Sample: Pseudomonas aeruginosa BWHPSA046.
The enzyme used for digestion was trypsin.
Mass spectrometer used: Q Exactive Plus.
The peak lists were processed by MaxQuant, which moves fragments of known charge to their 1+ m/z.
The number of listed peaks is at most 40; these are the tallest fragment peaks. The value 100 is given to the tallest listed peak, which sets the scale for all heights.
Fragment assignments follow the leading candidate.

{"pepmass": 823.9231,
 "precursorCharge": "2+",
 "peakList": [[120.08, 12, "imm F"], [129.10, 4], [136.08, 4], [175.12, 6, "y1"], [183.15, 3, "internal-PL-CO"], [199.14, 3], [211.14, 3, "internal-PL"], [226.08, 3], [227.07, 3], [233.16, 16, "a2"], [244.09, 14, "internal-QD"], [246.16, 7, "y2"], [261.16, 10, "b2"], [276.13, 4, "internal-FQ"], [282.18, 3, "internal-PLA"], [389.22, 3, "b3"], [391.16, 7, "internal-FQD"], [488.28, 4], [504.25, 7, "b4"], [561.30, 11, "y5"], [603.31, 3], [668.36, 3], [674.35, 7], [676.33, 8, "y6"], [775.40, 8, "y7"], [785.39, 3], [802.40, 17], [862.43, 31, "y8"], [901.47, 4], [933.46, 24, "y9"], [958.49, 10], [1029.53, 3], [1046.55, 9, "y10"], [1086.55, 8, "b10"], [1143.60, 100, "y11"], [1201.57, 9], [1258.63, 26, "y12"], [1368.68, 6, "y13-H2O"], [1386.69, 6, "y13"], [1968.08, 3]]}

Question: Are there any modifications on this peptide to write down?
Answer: No, nothing to report.

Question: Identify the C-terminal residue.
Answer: Arginine [R].

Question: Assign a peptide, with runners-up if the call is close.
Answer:
1) LFQDPLASVDSEVAR 99%